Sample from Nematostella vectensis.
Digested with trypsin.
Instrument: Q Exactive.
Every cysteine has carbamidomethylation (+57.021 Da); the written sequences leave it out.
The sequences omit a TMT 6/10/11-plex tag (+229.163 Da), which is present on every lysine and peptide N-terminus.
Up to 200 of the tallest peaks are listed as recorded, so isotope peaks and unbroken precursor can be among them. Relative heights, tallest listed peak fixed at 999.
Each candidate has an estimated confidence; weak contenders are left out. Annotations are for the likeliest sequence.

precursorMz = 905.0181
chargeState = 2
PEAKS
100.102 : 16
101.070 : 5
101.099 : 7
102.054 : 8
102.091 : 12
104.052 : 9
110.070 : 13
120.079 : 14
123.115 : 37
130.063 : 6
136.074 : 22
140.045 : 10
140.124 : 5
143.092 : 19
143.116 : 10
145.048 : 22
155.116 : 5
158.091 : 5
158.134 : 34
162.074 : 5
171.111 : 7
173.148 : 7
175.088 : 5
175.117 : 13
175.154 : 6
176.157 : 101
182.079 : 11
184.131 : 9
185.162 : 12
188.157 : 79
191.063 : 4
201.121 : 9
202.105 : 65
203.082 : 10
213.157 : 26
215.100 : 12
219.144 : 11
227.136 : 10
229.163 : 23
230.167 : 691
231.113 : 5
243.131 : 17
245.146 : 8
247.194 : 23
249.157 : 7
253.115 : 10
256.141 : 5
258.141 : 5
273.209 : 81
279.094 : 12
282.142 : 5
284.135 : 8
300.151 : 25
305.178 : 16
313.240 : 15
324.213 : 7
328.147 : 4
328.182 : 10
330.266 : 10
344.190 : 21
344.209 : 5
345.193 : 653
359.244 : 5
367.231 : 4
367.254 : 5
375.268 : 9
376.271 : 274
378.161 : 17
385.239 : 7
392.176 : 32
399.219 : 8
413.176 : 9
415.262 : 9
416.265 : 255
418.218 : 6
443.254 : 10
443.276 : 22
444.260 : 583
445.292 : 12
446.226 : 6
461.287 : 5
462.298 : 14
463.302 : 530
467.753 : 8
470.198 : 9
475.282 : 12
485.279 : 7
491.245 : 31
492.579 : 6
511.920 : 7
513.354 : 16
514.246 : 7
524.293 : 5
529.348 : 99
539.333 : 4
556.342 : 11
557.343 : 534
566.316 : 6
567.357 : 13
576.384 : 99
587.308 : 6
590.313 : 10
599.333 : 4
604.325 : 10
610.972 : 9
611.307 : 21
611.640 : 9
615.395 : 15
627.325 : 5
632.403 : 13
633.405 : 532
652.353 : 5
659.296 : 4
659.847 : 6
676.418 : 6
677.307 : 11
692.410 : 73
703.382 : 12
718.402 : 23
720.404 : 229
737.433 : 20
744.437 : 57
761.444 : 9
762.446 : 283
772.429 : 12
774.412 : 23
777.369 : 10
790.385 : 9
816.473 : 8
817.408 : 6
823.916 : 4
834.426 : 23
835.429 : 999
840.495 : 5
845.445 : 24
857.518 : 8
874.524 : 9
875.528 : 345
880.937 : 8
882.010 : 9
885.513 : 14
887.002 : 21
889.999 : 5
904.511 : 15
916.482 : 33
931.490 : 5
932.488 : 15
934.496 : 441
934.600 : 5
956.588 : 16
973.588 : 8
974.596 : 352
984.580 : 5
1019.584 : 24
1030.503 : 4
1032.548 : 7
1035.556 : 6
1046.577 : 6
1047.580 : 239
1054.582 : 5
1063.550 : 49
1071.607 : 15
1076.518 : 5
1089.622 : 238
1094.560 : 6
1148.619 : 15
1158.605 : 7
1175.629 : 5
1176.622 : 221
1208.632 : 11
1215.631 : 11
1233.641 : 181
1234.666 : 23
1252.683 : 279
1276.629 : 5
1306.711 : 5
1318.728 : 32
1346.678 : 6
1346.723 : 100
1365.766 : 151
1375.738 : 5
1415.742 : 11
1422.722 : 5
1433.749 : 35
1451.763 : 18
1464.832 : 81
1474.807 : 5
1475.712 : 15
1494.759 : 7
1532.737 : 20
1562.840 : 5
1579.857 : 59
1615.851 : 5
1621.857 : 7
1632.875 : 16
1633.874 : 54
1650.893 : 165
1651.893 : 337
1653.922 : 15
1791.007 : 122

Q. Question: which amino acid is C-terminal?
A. Lysine, symbol K.

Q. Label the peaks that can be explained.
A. 376.271: y1 +K, 463.302: y2 +S, 576.384: y3 +I, 633.405: y4 +G, 762.446: y5 +E, 875.528: y6 +L, 974.596: y7 +V, 1089.622: y8 +D, 1252.683: y9 +Y, 1365.766: y10 +L, 1464.832: y11 +V, 345.193: b1 +D, 444.260: b2 +V, 557.343: b3 +L, 720.404: b4 +Y, 835.429: b5 +D, 934.496: b6 +V, 1047.580: b7 +L, 1176.622: b8 +E, 1233.641: b9 +G, 1346.723: b10 +I, 1433.749: b11 +S, 359.244: y1-NH3, 445.292: y2-H2O, 615.395: y4-H2O, 744.437: y5-H2O, 857.518: y6-H2O, 956.588: y7-H2O, 1071.607: y8-H2O, 1234.666: y9-H2O, 539.333: b3-H2O, 916.482: b6-H2O, 1158.605: b8-H2O, 1215.631: b9-H2O, 1415.742: b11-H2O, 416.265: a2, 529.348: a3, 692.410: a4, 1019.584: a7, 1148.619: a8, 1318.728: a10, 143.116: int GI-CO, 171.111: int GI, 185.162: int VL-CO, 201.121: int IS, 213.157: int VL, 215.100: int DV, 243.131: int LE, 258.141: int GIS, 279.094: int YD, 282.142: int LEG-H2O, 300.151: int LEG, 328.182: int DVL, 378.161: int YDV, 392.176: int LYD, 399.219: int VLEG, 491.245: int VLYD, 102.054: E immonium, 136.074: Y immonium, 230.167: tag ion

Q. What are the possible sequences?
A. DVLYDVLEGISK (confidence 0.99)

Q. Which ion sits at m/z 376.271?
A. For m/z 376.271, the assignment is y1: the last residue (K), charge 1+.

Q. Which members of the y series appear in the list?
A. y1, y2, y3, y4, y5, y6, y7, y8, y9, y10 and y11.